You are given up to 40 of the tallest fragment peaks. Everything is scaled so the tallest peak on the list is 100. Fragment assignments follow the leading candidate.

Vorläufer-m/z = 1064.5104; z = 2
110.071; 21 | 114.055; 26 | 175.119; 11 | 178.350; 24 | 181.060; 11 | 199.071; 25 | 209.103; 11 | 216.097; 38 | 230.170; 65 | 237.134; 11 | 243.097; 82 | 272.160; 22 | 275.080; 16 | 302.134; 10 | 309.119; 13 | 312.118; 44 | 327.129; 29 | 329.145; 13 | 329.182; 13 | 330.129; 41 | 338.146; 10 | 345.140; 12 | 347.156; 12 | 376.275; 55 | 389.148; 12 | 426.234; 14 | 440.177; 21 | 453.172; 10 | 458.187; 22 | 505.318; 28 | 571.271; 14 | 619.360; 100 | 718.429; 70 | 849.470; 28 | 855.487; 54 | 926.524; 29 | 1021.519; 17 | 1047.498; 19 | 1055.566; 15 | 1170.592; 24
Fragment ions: 110.071 imm H; 114.055 b1; 209.103 AH internal; 216.097 SQ internal; 230.170 whole tag; 237.134 HV internal; 243.097 b2; 275.080 NC[Carbamidomethyl] internal; 302.134 a3; 312.118 b3-H2O; 327.129 ESQ-H2O internal; 329.182 SQL internal; 330.129 b3; 338.146 EAH internal; 345.140 ESQ internal; 376.275 y1; 389.148 C[Carbamidomethyl]LD internal; 440.177 b4-H2O; 453.172 DEAH internal; 458.187 b4; 505.318 y2; 571.271 b5; 619.360 y3; 718.429 y4; 855.487 y5; 926.524 y6; 1055.566 y7; 1170.592 y8
Candidate peptides:
- [Acetyl]-AESQLNC[Carbamidomethyl]LDEAHVNEK[TMT6plex]: firm
Modifications: acetylation on the N-terminus, carbamidomethylation on C7 and a TMT 6/10/11-plex tag on K16 | Formula: C85[13C]4H143N24[15N]O33S | Calculated mass: 2127.0105 Da | Error: -2.0 ppm | Explained intensity: 81% | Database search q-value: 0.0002 | Protein match: Protein FAM83F (FAM83F, Q8NEG4) | Location: 2-17 | Species: Homo sapiens

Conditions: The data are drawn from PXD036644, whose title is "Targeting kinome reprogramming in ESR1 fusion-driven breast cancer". Species in the dataset: Homo sapiens and Mus musculus. Sample details: material: patient-derived xenograft tumor; clinical group: ER-positive breast cancer; fraction: 04. Peptides were produced with trypsin as the protease. Instrument: LTQ Orbitrap, HCD.